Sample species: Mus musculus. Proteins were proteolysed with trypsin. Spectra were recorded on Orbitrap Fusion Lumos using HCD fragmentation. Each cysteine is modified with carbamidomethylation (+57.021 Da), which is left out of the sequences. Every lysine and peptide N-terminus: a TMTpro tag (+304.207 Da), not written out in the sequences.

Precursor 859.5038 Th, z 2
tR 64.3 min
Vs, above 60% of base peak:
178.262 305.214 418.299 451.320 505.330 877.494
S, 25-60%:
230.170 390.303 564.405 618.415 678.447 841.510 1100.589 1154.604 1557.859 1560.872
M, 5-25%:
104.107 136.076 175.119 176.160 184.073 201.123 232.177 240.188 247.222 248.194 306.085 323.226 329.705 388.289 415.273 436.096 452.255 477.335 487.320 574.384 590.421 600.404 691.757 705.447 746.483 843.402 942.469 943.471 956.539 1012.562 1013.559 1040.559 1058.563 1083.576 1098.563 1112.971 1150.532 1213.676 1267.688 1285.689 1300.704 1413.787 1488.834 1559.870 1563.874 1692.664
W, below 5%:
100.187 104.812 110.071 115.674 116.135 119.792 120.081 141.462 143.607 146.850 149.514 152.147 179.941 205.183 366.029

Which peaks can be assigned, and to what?
| m/z | ion |
|---|---|
| 451.320 | y1 +K |
| 564.405 | y2 +L |
| 678.447 | y3 +N |
| 841.510 | y4 +Y |
| 956.539 | y5 +D |
| 1013.559 | y6 +G |
| 1100.589 | y7 +S |
| 1213.676 | y8 +I |
| 1300.704 | y9 +S |
| 418.299 | b1 +L |
| 505.330 | b2 +S |
| 618.415 | b3 +I |
| 705.447 | b4 +S |
| 877.494 | b6 +GD |
| 1040.559 | b7 +Y |
| 1154.604 | b8 +N |
| 1267.688 | b9 +L |
| 487.320 | b2-H2O |
| 600.404 | b3-H2O |
| 390.303 | a1 |
| 477.335 | a2 |
| 590.421 | a3 |
| 1012.562 | a7 |
| 201.123 | int. SI |
| 136.076 | imm. Y |
| 305.214 | cleaved tag |

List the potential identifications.
1. LSISGDYNLK, 99%

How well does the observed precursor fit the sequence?
Compared with the calculated m/z (859.5026), the error amounts to +1.3 ppm.

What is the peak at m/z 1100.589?
Ion y7 is the peak at m/z 1100.589: the last 7 residues (SGDYNLK), charge 1+.

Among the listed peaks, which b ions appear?
b1, b2, b3, b4, b6, b7, b8 and b9.